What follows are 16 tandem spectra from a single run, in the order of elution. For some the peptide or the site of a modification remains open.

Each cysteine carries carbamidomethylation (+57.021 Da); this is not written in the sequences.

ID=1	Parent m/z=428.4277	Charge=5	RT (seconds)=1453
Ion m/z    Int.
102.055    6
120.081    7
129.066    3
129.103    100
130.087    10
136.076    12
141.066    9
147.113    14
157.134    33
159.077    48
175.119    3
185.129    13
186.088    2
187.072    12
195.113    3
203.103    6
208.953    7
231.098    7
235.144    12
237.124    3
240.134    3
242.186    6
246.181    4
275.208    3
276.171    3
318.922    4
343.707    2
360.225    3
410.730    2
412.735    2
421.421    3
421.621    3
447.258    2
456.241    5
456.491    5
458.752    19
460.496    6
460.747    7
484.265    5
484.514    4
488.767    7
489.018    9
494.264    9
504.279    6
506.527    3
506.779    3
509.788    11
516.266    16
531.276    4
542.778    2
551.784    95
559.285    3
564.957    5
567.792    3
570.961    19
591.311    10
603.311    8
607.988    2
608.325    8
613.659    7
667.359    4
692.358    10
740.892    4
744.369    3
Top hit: DALKTEFKANAEKTSGSNVK
Match probability: 0.99
Elemental formula: C91H152N26O33
Theoretical neutral mass: 2137.1015 Da
Explained intensity: 44%
Organism: Homo sapiens
Observed mass: 2137.102 Da
Ions assigned:
102.055: imm. E
120.081: imm. F
129.103: y1-H2O
130.087: y1-NH3
147.113: y1
159.077: a2
187.072: b2
246.181: y2
360.225: y3
410.730: y8²⁺
447.258: y4
494.264: y14³⁺
504.279: y5
567.792: y11²⁺
570.961: y16³⁺
591.311: y6
603.311: y12²⁺
613.659: y17³⁺
667.359: y13²⁺
692.358: y7
740.892: y14²⁺

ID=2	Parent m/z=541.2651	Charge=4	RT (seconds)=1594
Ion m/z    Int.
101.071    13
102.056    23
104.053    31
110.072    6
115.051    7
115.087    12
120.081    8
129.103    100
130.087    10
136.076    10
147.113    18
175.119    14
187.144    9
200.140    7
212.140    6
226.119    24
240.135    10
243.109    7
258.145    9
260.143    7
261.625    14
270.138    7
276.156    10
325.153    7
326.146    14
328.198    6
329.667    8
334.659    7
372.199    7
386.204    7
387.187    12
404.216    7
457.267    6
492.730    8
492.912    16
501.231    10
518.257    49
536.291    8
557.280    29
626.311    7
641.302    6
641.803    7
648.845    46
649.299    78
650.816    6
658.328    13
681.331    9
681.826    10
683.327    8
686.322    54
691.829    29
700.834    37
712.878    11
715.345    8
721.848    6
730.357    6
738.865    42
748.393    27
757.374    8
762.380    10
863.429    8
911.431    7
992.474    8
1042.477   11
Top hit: GGTRGQEPQMKETIMNQEK
Match probability: 0.99
Elemental formula: C87H148N28O32S2
Theoretical neutral mass: 2161.0256 Da
Explained intensity: 76%
Organism: Homo sapiens
Observed mass: 2161.031 Da
Ions assigned:
101.071: imm. Q
102.056: imm. E
104.053: imm. M
115.051: b2
129.103: y1-H2O
130.087: y1-NH3
147.113: y1
226.119: internal-PQ
243.109: internal-NQ
258.145: y2-H2O
260.143: internal-MK
270.138: b6-H2O²⁺
276.156: y2
325.153: y5²⁺
334.659: b7-H2O²⁺
372.199: b4
386.204: y3-H2O
387.187: y3-NH3
404.216: y3
492.912: y12³⁺
501.231: y4-NH3
518.257: y4
557.280: b6
626.311: y10²⁺
641.302: b12-H2O²⁺
641.803: b12-NH3²⁺
649.299: y5
658.328: a7
681.331: y11-H2O²⁺
681.826: y11-NH3²⁺
686.322: b7
691.829: b13-H2O²⁺
700.834: b13²⁺
715.345: internal-PQMKET
730.357: y12-NH3²⁺
738.865: y12²⁺
757.374: b14²⁺
762.380: y6
863.429: y7
911.431: b9
992.474: y8
1042.477: b10

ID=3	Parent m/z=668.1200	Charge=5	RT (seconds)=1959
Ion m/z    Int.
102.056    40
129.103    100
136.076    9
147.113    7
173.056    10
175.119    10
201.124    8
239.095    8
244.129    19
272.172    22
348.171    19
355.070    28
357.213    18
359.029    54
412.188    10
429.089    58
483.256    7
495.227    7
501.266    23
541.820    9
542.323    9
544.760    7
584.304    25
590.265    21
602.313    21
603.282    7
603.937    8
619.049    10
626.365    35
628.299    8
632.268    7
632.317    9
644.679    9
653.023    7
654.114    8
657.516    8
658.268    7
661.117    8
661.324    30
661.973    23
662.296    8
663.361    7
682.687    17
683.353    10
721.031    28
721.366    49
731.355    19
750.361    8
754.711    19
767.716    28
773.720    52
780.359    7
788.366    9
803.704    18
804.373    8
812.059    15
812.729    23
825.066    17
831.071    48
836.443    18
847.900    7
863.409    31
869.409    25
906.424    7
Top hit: KDLGSTEDGDGTDDFLTDKEDEKAKPPREK
Match probability: 0.90
Elemental formula: C139H222N38O57
Theoretical neutral mass: 3335.5641 Da
Explained intensity: 48%
Organism: Homo sapiens
Observed mass: 3335.564 Da
Ions assigned:
102.056: imm. E
129.103: y1-H2O
147.113: y1
244.129: b2
357.213: b3
483.256: b5-H2O
501.266: b5
541.820: y9²⁺
542.323: y9²⁺ M+1
584.304: b6-H2O
602.313: b6
626.365: y5
682.687: y17³⁺
721.031: y18³⁺
721.366: y18³⁺ M+1
731.355: b7
754.711: y19³⁺
773.720: y20³⁺
812.059: y21³⁺
831.071: y22³⁺
869.409: y23³⁺

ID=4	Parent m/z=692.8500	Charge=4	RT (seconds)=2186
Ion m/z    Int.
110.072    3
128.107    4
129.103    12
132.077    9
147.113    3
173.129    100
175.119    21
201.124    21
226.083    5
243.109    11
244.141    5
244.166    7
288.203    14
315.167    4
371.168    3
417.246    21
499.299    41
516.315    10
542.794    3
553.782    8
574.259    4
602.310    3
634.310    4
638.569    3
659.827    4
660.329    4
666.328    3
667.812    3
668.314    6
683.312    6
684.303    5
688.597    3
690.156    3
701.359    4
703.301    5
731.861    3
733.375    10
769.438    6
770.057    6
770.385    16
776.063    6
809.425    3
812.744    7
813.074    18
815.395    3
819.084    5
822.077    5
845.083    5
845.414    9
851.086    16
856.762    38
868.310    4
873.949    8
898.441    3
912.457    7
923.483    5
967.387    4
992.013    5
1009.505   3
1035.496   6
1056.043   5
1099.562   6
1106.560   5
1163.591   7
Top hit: SINQQSGAHVELQRNPPPNSDPNLR
Match probability: 0.99
Elemental formula: C115H186N40O40
Theoretical neutral mass: 2767.3750 Da
Explained intensity: 58%
Organism: Homo sapiens
Observed mass: 2767.371 Da
Ions assigned:
110.072: imm. H
173.129: a2
175.119: y1
201.124: b2
243.109: internal-NQ
288.203: y2
315.167: b3
371.168: internal-NQQ
499.299: y4
553.782: y10²⁺
688.597: prec-NH3⁴⁺
701.359: y6
733.375: y20³⁺
776.063: y21³⁺
809.425: y14²⁺
815.395: y7
856.762: y23³⁺
873.949: y15²⁺
912.457: y8
923.483: y16²⁺
992.013: y17²⁺
1009.505: y9
1056.043: y19²⁺
1099.562: y20²⁺
1106.560: y10
1163.591: y21²⁺

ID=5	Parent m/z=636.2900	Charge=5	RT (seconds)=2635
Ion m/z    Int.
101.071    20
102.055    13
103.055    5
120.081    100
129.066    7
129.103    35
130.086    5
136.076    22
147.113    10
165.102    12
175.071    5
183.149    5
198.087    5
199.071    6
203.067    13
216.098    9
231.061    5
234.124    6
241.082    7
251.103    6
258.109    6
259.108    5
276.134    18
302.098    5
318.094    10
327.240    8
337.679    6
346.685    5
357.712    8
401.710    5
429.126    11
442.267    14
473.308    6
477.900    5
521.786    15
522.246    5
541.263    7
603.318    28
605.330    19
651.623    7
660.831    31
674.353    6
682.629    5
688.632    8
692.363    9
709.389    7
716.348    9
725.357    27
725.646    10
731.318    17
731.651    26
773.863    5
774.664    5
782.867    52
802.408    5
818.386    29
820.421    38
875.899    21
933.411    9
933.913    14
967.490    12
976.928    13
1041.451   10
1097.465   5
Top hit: KVVDYSQFQESDDADEDYGRDSGPPTKK picked at isotope +1
Match probability: 0.55
Competing matches: KVVDYSQFQ(+0.98)ESDDADEDYGRDSGPPTKK (0.35)
The 1 Da shift has two readings: isotope or deamidation.
Organism: Homo sapiens
Observed mass: 3176.414 Da (M+1 peak)
Ions assigned under the best match:
101.071: imm. Q
102.055: imm. E
120.081: imm. F
129.103: y1-H2O
130.086: y1-NH3
136.076: imm. Y
147.113: y1
175.071: internal-SD-CO
198.087: internal-SQ-H2O
203.067: internal-SD
216.098: internal-SQ
231.061: internal-DD
251.103: internal-YS
258.109: internal-QE
276.134: internal-QF
302.098: internal-DDA
318.094: internal-SDD
327.240: b3
337.679: b6-H2O²⁺
346.685: b6²⁺
357.712: y7²⁺
401.710: b7-H2O²⁺
442.267: b4
473.308: y4
521.786: y10²⁺
522.246: y14³⁺
603.318: y11²⁺
605.330: b5
651.623: y18³⁺
660.831: y12²⁺
674.353: b6-H2O
692.363: b6
716.348: y13-H2O²⁺
725.357: y13²⁺
773.863: y14-H2O²⁺
782.867: y14²⁺
802.408: b7-H2O
818.386: y15²⁺
820.421: b7
875.899: y16²⁺
933.411: y17²⁺
933.913: y17²⁺ M+1
967.490: b8
976.928: y18²⁺
1041.451: y19²⁺

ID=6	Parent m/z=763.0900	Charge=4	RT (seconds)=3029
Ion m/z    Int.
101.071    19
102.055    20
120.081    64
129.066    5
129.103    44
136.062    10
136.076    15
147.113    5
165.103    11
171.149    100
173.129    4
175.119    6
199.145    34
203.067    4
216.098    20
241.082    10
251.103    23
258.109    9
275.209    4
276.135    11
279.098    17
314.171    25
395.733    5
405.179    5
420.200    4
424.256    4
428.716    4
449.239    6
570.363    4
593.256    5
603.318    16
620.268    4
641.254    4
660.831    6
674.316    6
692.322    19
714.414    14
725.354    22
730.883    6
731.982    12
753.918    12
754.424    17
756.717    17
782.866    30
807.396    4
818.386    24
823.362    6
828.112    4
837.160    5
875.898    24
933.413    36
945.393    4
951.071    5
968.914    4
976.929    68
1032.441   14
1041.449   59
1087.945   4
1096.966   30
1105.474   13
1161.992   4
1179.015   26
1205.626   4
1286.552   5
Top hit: VVDYSQFQESDDADEDYGRDSGPPTKK picked at isotope +1
Match probability: 0.90
Elemental formula: C129H190N34O52
Theoretical neutral mass: 3047.3268 Da
Explained intensity: 82%
Organism: Homo sapiens
Observed mass: 3048.331 Da (M+1 peak)
Ions assigned:
101.071: imm. Q
102.055: imm. E
120.081: imm. F
129.103: y1-H2O
136.076: imm. Y
147.113: y1
171.149: a2
199.145: b2
203.067: internal-SD
216.098: internal-SQ
251.103: internal-YS
258.109: internal-QE
275.209: y2
276.135: internal-QF
279.098: internal-DY
314.171: b3
405.179: internal-FQE
424.256: internal-PPTK
570.363: y5
603.318: y11²⁺
660.831: y12²⁺
674.316: b6-H2O
692.322: b6
714.414: y7
725.354: y13²⁺
782.866: y14²⁺
818.386: y15²⁺
875.898: y16²⁺
933.413: y17²⁺
976.929: y18²⁺
1032.441: y19-H2O²⁺
1041.449: y19²⁺
1096.966: y20-NH3²⁺
1105.474: y20²⁺
1179.015: y21²⁺
1205.626: y11
1286.552: y23²⁺

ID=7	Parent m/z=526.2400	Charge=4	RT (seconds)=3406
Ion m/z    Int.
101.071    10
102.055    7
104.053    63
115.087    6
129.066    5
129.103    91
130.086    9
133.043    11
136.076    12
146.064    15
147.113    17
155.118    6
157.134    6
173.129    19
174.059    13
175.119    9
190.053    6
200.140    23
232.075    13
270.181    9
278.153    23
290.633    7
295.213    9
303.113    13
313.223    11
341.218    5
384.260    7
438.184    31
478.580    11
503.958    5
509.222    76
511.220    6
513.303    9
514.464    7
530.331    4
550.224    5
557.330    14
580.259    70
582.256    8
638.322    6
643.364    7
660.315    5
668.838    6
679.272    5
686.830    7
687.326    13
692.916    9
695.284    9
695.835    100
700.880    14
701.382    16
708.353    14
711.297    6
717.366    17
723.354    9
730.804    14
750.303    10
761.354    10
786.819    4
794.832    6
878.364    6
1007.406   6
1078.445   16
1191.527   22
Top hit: AKLAEQAERYDDMAACMK picked at isotope +1
Match probability: 0.90
Elemental formula: C86H141N25O30S3
Theoretical neutral mass: 2099.9438 Da
Explained intensity: 68%
Organism: Homo sapiens
Observed mass: 2100.931 Da (M+1 peak)
Ions assigned:
101.071: imm. Q
102.055: imm. E
104.053: imm. M
129.103: y1-H2O
130.086: y1-NH3
133.043: imm. C(cam)
136.076: imm. Y
147.113: y1
200.140: b2
232.075: internal-AC
278.153: y2
290.633: y5²⁺
295.213: b3-H2O
303.113: internal-AAC
313.223: b3
384.260: b4
438.184: y3
509.222: y4
513.303: b5
550.224: internal-RYDD
580.259: y5
638.322: b11²⁺
686.830: b12-H2O²⁺
687.326: b12-NH3²⁺
695.284: y11²⁺
695.835: b12²⁺
711.297: y6
730.804: y12²⁺
761.354: b13²⁺
794.832: y13²⁺

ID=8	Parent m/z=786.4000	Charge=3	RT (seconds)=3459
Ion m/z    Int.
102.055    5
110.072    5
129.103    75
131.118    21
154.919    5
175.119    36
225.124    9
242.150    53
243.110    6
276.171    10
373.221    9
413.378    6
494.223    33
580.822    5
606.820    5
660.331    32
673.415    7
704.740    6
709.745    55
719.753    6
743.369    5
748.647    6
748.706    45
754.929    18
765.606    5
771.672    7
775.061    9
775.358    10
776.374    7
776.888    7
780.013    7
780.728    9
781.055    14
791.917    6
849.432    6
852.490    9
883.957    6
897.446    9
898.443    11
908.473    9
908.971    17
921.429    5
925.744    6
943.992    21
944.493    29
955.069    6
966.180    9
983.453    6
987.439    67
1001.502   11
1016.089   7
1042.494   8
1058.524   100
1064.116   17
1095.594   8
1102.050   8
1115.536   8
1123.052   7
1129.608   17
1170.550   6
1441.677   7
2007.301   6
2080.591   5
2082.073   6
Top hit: IQNDAGVRIQFKPDDGTTPER
Match probability: 0.99
Elemental formula: C100H161N31O35
Theoretical neutral mass: 2356.1771 Da
Explained intensity: 55%
Organism: Homo sapiens
Observed mass: 2356.178 Da
Ions assigned:
102.055: imm. E
175.119: y1
225.124: b2-NH3
242.150: b2
243.110: internal-QN
276.171: internal-FK
373.221: internal-FKP
494.223: y9²⁺
660.331: y6
743.369: y13-H2O²⁺
748.706: y20³⁺
775.358: y7
780.728: prec-NH3³⁺
791.917: b14²⁺
849.432: b15²⁺
908.473: y16²⁺
908.971: y16²⁺ M+1
943.992: y17²⁺
944.493: y17²⁺ M+1
987.439: y9
1001.502: y18²⁺
1058.524: y19²⁺
1095.594: b10
1115.536: y10

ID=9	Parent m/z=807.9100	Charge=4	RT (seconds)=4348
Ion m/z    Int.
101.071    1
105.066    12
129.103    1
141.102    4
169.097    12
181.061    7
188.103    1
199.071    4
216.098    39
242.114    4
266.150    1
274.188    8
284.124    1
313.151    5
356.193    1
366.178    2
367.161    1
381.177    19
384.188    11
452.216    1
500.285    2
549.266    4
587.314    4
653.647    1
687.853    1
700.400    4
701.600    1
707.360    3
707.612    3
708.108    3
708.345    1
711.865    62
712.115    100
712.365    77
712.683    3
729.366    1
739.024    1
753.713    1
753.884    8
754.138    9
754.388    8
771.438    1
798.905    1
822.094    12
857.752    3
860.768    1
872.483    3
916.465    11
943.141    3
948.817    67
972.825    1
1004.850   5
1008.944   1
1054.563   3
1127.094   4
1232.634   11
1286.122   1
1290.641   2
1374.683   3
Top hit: SQPAPPADPDGSPGGAARPIKMEQTALSPEVR picked at isotope +1
Match probability: 0.90
Elemental formula: C137H223N41O47S
Theoretical neutral mass: 3226.6041 Da
Explained intensity: 44%
Organism: Homo sapiens
Observed mass: 3227.611 Da (M+1 peak)
Ions assigned:
101.071: imm. Q
188.103: a2
199.071: b2-NH3
216.098: b2
242.114: internal-GSP
266.150: internal-PAP
274.188: y2
284.124: internal-PAD
313.151: b3
356.193: a4
366.178: b4-H2O
367.161: b4-NH3
381.177: internal-PPAD
384.188: b4
500.285: y4
549.266: internal-PAPPAD
587.314: y5
700.400: y6
753.884: y30⁴⁺
754.138: y30⁴⁺ M+1
754.388: y30⁴⁺ M+2
771.438: y7
822.094: y24³⁺
872.483: y8
916.465: y27³⁺
948.817: y28³⁺
1004.850: y30³⁺
1054.563: y20²⁺
1232.634: y24²⁺

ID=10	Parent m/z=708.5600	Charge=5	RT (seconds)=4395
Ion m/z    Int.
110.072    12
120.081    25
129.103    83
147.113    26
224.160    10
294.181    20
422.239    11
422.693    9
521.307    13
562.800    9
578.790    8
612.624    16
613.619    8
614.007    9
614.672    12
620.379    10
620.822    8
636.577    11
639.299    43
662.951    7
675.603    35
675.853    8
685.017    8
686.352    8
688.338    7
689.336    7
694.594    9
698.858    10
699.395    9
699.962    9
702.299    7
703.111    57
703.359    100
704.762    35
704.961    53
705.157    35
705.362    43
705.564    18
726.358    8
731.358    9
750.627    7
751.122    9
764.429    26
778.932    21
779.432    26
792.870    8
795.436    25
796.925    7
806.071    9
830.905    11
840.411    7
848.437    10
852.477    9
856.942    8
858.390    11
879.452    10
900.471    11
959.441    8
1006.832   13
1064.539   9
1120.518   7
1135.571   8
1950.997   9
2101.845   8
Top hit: AN(+0.98)EKPTEEVKTENNNHINLKVAGQDGSVVQFK
Match probability: 0.30
Competing matches: ANEKPTEEVKTENNN(+0.98)HINLKVAGQDGSVVQFK (0.25); ANEKPTEEVKTENN(+0.98)NHINLKVAGQDGSVVQFK (0.15); ANEKPTEEVKTEN(+0.98)NNHINLKVAGQDGSVVQFK (0.10)
The fragments leave the site open.
Observed mass: 3537.764 Da
Ions assigned under the best match:
110.072: imm. H
120.081: imm. F
129.103: y1-H2O
147.113: y1
294.181: y2
422.239: y3
521.307: y4
614.007: y17³⁺
620.379: y5
704.961: prec-H2O⁵⁺
705.157: prec-NH3⁵⁺
705.362: prec-NH3⁵⁺ M+1
705.564: prec-NH3⁵⁺ M+2
726.358: b19³⁺
764.429: y7
795.436: y15²⁺
879.452: y8
1006.832: b28³⁺
1064.539: y10
1135.571: y11

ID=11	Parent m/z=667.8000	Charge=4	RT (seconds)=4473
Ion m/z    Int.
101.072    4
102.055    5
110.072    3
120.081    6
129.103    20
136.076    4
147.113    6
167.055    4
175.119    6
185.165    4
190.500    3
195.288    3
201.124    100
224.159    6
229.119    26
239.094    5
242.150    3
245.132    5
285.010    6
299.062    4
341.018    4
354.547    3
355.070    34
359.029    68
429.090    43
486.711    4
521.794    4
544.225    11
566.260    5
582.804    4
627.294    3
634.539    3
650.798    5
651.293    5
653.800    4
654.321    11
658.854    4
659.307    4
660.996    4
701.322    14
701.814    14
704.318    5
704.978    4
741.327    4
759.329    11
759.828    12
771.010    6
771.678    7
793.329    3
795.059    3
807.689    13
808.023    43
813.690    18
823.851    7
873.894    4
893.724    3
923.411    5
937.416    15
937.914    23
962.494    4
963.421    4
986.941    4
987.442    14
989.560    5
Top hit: DLEAEHVEVEDTTLN(+0.98)RCSCSFR
Match probability: 0.90
Elemental formula: C108H170N32O43S2
Theoretical neutral mass: 2667.1541 Da
Explained intensity: 38%
Organism: Homo sapiens
Observed mass: 2667.171 Da
Ions assigned:
102.055: imm. E
110.072: imm. H
120.081: imm. F
175.119: y1
201.124: a2
229.119: b2
486.711: y7²⁺
544.225: y8²⁺
651.293: y10²⁺
701.814: y11²⁺
704.318: y17³⁺
759.329: y12²⁺
759.828: y12²⁺ M+1
771.010: y19³⁺
823.851: y13²⁺
923.411: b8
937.914: y15²⁺
987.442: y16²⁺

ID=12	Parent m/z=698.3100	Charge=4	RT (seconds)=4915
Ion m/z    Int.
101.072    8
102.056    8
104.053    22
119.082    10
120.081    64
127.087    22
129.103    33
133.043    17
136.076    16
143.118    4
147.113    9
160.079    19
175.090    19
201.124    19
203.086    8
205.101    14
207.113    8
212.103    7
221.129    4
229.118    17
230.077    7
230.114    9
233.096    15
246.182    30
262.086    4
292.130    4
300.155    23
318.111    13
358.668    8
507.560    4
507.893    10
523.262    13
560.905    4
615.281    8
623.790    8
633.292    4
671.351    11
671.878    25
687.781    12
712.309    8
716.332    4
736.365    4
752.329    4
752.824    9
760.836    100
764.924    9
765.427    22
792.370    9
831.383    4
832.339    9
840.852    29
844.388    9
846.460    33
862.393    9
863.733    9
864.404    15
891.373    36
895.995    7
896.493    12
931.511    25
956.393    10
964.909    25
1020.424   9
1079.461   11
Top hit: MTGTLETQFTCPFCNHEKSCDVK
Match probability: 0.90
Elemental formula: C116H180N32O40S4
Theoretical neutral mass: 2789.1917 Da
Explained intensity: 55%
Organism: Homo sapiens
Observed mass: 2789.211 Da
Ions assigned:
101.072: imm. Q
102.056: imm. E
104.053: imm. M
120.081: imm. F
129.103: y1-H2O
133.043: imm. C(cam)
147.113: y1
205.101: a2
212.103: internal-TQ-H2O
230.114: internal-TQ
233.096: b2
246.182: y2
262.086: internal-TC
507.560: y12³⁺
560.905: y13³⁺
615.281: b6-H2O
633.292: b6
712.309: y11²⁺
716.332: b7-H2O
736.365: y6
752.329: y12-NH3²⁺
760.836: y12²⁺
832.339: y13-NH3²⁺
840.852: y13²⁺
844.388: b8-H2O
862.393: b8
891.373: y14²⁺
956.393: y15-NH3²⁺
964.909: y15²⁺
1020.424: y16-NH3²⁺
1079.461: y17²⁺

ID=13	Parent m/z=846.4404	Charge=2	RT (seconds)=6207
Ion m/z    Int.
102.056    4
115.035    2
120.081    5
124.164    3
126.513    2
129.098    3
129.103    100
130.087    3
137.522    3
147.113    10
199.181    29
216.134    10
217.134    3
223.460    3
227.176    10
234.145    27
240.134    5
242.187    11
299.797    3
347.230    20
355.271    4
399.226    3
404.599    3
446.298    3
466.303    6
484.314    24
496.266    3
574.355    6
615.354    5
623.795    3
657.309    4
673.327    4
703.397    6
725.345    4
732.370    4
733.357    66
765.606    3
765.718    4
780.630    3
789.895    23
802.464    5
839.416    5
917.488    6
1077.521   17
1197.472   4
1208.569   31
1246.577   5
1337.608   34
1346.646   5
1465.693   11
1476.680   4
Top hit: ILKEMCDVEQVLSK
Match probability: 0.99
Elemental formula: C72H126N18O24S2
Theoretical neutral mass: 1690.8634 Da
Explained intensity: 86%
Organism: Homo sapiens
Observed mass: 1690.866 Da
Ions assigned:
102.056: imm. E
129.103: y1-H2O
130.087: y1-NH3
147.113: y1
199.181: a2
216.134: y2-H2O
227.176: b2
234.145: y2
242.187: internal-LK
347.230: y3
355.271: b3
446.298: y4
466.303: b4-H2O
484.314: b4
574.355: y5
615.354: b5
623.795: b10²⁺
673.327: b11²⁺
703.397: y6
733.357: y12²⁺
789.895: y13²⁺
802.464: y7
917.488: y8
1077.521: y9
1208.569: y10
1246.577: b10
1337.608: y11
1465.693: y12

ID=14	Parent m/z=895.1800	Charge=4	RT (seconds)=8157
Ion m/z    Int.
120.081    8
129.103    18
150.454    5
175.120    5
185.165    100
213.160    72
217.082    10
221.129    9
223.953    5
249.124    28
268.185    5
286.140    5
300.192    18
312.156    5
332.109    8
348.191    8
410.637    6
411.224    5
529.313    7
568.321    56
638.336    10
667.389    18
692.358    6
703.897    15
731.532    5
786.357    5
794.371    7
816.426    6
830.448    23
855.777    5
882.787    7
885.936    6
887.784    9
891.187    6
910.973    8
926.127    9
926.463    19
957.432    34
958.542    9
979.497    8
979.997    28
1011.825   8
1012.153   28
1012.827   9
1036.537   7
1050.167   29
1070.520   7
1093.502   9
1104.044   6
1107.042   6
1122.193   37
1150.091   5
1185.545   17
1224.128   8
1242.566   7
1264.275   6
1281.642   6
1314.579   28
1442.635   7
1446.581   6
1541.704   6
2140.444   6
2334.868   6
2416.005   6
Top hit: VLSEDEEDVDFDIIHN(+0.98)ANDTFTVKYVPPAAGR
Match probability: 0.55
Competing matches: VLSEDEEDVDFDIIHNAN(+0.98)DTFTVKYVPPAAGR (0.45)
The fragments leave the site open.
Organism: Homo sapiens
Observed mass: 3576.691 Da
Ions assigned under the best match:
120.081: imm. F
175.120: y1
185.165: a2
213.160: b2
217.082: internal-SE
221.129: internal-TF-CO
249.124: internal-TF
300.192: b3
332.109: internal-SED
348.191: internal-FTV
411.224: b4-H2O
529.313: y10²⁺
568.321: y6
667.389: y7
703.897: y13²⁺
816.426: y22³⁺
830.448: y8
887.784: y24³⁺
926.127: y25³⁺
926.463: y25³⁺ M+1
958.542: y9
979.997: y18²⁺
1012.153: y27³⁺
1036.537: y19²⁺
1093.502: y29³⁺
1224.128: y22²⁺
1281.642: y23²⁺

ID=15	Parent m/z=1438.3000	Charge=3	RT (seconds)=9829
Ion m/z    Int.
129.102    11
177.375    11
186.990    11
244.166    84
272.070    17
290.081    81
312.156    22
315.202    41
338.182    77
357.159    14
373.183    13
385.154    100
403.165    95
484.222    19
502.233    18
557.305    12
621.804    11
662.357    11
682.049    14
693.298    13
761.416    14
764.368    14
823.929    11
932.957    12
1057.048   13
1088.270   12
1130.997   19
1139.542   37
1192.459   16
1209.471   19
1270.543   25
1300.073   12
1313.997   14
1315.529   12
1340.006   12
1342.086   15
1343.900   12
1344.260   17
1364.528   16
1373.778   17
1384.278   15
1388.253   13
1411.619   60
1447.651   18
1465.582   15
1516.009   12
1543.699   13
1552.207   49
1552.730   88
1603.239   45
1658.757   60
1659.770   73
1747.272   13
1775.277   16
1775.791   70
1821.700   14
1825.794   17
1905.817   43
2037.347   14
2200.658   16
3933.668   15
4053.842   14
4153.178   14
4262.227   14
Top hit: ECLVCTGCQTPLAGQ(+0.98)QFTSRDEDPYCVACFGELFAPK
Match probability: 0.45
Competing matches: ECLVCTGCQTPLAGQQ(+0.98)FTSRDEDPYCVACFGELFAPK (0.45)
The fragments leave the site open.
Organism: Homo sapiens
Observed mass: 4311.878 Da
Ions assigned under the best match:
129.102: y1-H2O
244.166: y2
272.070: b2-H2O
290.081: b2
315.202: y3
385.154: b3-H2O
403.165: b3
484.222: b4-H2O
502.233: b4
761.416: y7
1130.997: y19²⁺
1139.542: y10
1192.459: b10-NH3
1209.471: b10
1270.543: b22²⁺
1447.651: y25²⁺
1543.699: y13-H2O
1552.730: y27²⁺
1603.239: y28²⁺
1658.757: y14
1659.770: y14 M+1
1747.272: y30²⁺
1775.791: y31²⁺

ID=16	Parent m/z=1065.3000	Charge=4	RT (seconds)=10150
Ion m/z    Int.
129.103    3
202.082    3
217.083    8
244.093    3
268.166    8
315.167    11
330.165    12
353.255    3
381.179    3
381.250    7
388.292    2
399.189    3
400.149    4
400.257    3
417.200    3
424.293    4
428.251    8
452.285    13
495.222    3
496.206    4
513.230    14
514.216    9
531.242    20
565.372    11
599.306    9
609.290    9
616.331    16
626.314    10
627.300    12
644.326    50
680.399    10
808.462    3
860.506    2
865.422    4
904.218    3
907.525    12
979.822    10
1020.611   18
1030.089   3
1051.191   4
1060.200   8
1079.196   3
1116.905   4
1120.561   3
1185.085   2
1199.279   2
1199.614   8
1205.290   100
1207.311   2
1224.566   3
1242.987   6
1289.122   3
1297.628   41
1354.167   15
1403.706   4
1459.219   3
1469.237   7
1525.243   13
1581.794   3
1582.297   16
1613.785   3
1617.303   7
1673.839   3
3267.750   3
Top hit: TDLSNIPGLLAIDQVLPEESQKAESQNTFEETELELKK picked at isotope +1
Match probability: 0.90
Elemental formula: C185H302N46O68
Theoretical neutral mass: 4256.1588 Da
Explained intensity: 75%
Organism: Homo sapiens
Observed mass: 4257.171 Da (M+1 peak)
Ions assigned:
129.103: y1-H2O
202.082: internal-SN
217.083: b2
244.093: internal-DQ
268.166: internal-IPG
315.167: internal-LSN
330.165: b3
381.250: internal-IPGL
388.292: y3
399.189: b4-H2O
417.200: b4
428.251: internal-LSNI
452.285: internal-PGLLA
513.230: b5-H2O
514.216: b5-NH3
531.242: b5
565.372: internal-PGLLAI
616.331: a6
626.314: b6-H2O
627.300: b6-NH3
644.326: b6
860.506: y7
865.422: y22³⁺
1205.290: y32³⁺
1242.987: y33³⁺
1289.122: y22-NH3²⁺
1297.628: y22²⁺
1354.167: y23²⁺
1403.706: y24²⁺
1459.219: y25-NH3²⁺
1525.243: y26²⁺
1581.794: y27²⁺
1582.297: y27²⁺ M+1
1617.303: y28²⁺
1673.839: y29²⁺

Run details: This one is from Homo sapiens. Sample conditions: strain: K562; material: cytoplasmic fraction; extract: total protein; method: nanoLC-MS/MS Q Exactive Plus, data-dependent. The protease here was trypsin. Fragmentation | HCD.